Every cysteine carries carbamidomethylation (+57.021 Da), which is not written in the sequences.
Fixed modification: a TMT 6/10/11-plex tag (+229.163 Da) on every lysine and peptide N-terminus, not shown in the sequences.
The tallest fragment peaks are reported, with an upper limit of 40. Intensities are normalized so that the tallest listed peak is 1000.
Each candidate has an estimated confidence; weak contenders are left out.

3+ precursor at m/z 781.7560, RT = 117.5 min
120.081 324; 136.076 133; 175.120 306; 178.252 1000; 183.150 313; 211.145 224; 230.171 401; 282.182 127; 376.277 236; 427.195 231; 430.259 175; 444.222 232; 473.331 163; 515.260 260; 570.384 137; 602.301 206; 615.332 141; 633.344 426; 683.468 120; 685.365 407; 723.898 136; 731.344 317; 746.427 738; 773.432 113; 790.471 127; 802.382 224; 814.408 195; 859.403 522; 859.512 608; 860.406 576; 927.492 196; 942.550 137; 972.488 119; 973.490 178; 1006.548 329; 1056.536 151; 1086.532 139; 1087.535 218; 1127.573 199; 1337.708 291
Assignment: NSTTLLM(+15.99)PLAELEGIAPGDR
Assignment confidence: 99%
Chemical formula: C98[13C]4H172N25[15N]O34S
Monoisotopic mass: 2342.2355 Da
Precursor mass error: +4.6 ppm
Matched intensity: 53%
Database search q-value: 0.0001
Protein match: Peptidase C14, ICE, catalytic subunit p20, active site (Dhaf_4147, B8FTR3)
Protein positions: 63-82
Protein's organism: Desulfitobacterium hafniense
Measured neutral mass: 2342.246 Da
Stretches of unproven order: N1-T4, P8-L9, G14-I15, P17-D19
Assigned peaks: 175.120 (y1+), 444.222 (y4+), 515.260 (y5+), 685.365 (y7+), 814.408 (y8+), 927.492 (y9+), 1056.536 (y10+), 1127.573 (y11+), 1337.708 (y13+), 633.344 (b4+), 746.427 (b5+), 859.512 (b6+), 1006.548 (b7+), 427.195 (y4-NH3+), 615.332 (b4-H2O+), 942.550 (b7-CH4SO+), 183.150 (internal PL-CO), 211.145 (internal PL), 282.182 (internal PLA), 230.171 (tag ion)

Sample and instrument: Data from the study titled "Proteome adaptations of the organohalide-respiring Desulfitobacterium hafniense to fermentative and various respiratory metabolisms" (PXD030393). Sample organism: Desulfitobacterium hafniense DCB-2. Sample details: strain: DCB-2; material: cells; extract: OFF-Gel peptide fraction; fraction: 01. Protein digestion was performed with trypsin. Which instrument and fragmentation? Orbitrap Fusion Lumos and HCD.